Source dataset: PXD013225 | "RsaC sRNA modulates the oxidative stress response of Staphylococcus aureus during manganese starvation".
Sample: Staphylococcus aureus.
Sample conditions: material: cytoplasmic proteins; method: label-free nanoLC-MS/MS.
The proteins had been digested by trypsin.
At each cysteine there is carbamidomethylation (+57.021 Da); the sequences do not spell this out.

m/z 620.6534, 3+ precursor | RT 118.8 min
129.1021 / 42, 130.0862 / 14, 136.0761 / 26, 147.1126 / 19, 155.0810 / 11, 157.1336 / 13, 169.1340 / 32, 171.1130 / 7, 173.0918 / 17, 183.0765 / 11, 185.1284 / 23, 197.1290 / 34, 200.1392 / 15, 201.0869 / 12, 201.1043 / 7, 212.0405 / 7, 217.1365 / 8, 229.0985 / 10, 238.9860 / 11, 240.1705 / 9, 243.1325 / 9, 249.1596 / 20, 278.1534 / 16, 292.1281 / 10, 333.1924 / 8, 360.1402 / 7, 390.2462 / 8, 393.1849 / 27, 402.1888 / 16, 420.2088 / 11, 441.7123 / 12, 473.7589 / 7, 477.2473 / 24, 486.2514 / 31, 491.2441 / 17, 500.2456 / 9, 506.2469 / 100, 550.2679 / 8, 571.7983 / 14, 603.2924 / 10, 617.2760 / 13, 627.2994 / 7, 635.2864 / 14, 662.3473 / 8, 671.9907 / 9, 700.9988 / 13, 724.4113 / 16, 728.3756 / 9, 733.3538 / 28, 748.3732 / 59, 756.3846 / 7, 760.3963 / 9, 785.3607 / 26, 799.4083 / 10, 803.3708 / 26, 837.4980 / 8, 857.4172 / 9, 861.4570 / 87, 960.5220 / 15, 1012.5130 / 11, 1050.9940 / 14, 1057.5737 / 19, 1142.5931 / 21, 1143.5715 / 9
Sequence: EAAKKCDPVILEPMMK
Match probability: 0.99
Competing matches: -
Modified residues: only the fixed ones | Calculated mass: 1858.9355 Da | Intensity explained: 61% | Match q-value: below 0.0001 | Precursor neutral mass: 1858.938 Da | Order not shown by the fragments: E1-A2, A3-D7, P13-M14
Interpreted peaks:
147.1126 → y1
278.1534 → y2
506.2469 → y4
635.2864 → y5
748.3732 → y6
861.4570 → y7
960.5220 → y8
1057.5737 → y9
201.0869 → b2
803.3708 → b7
402.1888 → b7^2
500.2456 → b9^2
857.4172 → b15^2
129.1021 → y1-H2O
130.0862 → y1-NH3
617.2760 → y5-H2O
183.0765 → b2-H2O
785.3607 → b7-H2O
393.1849 → b7-H2O^2
441.7123 → b8-H2O^2
491.2441 → b9-H2O^2
173.0918 → a2
169.1340 → int PV-CO
197.1290 → int PV
200.1392 → int AK
201.1043 → int PM-CO
229.0985 → int PM
243.1325 → int LE
360.1402 → int PMM